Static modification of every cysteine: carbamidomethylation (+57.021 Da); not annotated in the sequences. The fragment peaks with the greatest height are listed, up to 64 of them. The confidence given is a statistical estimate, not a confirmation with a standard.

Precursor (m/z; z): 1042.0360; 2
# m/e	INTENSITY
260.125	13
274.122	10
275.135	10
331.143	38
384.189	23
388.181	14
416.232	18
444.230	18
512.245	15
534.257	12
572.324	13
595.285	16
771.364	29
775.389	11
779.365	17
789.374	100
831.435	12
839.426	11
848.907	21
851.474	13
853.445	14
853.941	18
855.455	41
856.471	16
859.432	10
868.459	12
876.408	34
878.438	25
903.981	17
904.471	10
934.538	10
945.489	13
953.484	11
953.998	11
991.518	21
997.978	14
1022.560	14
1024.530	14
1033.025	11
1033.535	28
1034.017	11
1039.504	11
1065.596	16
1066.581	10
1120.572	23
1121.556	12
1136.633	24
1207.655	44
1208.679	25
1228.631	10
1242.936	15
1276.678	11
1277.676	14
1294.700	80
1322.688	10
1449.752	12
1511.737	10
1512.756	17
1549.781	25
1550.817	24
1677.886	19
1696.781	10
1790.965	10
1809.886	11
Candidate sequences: {"ICGLKPWPLAASPGTQGATGT": "confident"}
Elemental formula: C92H147N25O28S
Explained intensity: 57%
Cleavages seen: 12 of 20
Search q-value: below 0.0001
Source protein: GNAT family N-acetyltransferase (MXAN_0316, Q1DFH7)
Location: 379-399
Species: Myxococcus xanthus
Assignments: 534.257 [y6+], 789.374 [y9+], 876.408 [y10+], 1228.631 [y14+], 1511.737 [y16+], 274.122 [b2+], 331.143 [b3+], 444.230 [b4+], 572.324 [b5+], 855.455 [b7+], 1065.596 [b9+], 1136.633 [b10+], 1207.655 [b11+], 1294.700 [b12+], 1677.886 [b16+], 953.998 [b19++], 260.125 [y3-H2O+], 388.181 [y5-H2O+], 771.364 [y9-H2O+], 868.459 [y18-NH3++], 1276.678 [b12-H2O+], 1277.676 [b12-NH3+], 859.432 [b17-NH3++], 945.489 [b19-NH3++], 416.232 [a4+], 1033.025 [p-H2O++], 1033.535 [p-NH3++], 384.189 [int PGTQ], 512.245 [int PGTQGA]

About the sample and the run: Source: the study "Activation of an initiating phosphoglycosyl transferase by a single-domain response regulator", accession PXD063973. Sample organism: Myxococcus xanthus DK 1622. Conditions of this sample: strain: DK1622 background; material: cells. The digest was prepared with trypsin. Fragmentation: HCD; instrument: Orbitrap Exploris 480.